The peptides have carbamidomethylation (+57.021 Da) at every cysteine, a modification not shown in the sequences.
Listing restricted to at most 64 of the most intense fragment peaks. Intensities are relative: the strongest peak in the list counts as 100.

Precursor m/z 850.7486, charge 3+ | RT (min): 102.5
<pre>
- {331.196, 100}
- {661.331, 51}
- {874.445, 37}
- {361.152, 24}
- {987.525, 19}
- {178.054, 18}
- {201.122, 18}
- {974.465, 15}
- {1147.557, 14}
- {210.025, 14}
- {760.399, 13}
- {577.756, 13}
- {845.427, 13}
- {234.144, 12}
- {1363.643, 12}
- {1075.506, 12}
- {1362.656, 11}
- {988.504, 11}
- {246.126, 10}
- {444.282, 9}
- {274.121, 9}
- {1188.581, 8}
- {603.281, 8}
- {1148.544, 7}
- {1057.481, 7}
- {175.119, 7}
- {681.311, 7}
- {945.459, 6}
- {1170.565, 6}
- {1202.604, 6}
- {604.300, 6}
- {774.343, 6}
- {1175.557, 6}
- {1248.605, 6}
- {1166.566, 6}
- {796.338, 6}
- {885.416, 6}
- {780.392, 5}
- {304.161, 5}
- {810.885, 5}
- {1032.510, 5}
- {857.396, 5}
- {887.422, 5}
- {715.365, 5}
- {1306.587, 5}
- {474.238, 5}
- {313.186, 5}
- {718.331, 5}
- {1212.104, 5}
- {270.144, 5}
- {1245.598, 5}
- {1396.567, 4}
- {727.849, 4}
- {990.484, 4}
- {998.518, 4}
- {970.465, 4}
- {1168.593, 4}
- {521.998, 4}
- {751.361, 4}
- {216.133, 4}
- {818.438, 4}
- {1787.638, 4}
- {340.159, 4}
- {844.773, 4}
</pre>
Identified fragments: y2 234.14, y3 331.20, y4 444.28, y5 604.30, y6 661.33, y7 760.40, y8 874.45, y9 987.53, y10 1147.56, y11 1248.61, y13 1362.66, y21^2 1175.56, b2 201.12, b3 361.15, b4 474.24, b5 603.28, b7 845.43, b8 974.47, b9 1075.51, b10 1188.58, b11 1245.60, b17^2 945.46, y2-H2O 216.13, y3-H2O 313.19, y21-H2O^2 1166.57, b9-H2O 1057.48, b10-H2O 1170.57, b16-NH3^2 887.42, int. CI-CO 246.13, int. CI 274.12
Candidates, best first:
#1 TVCIEKNETLGGTCLNVGCIPSK | 0.99
Mass error: -1.9 ppm
Explained intensity: 68%
Bonds covered: 19 of 22
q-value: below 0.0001
Measured neutral mass: 2549.224 Da
Residues whose order the peaks leave open: T1-V2, K6-N7, S22-K23

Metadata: The study covers Homo sapiens and Mus musculus. Proteins were cut into peptides with trypsin. Instrument | Q Exactive.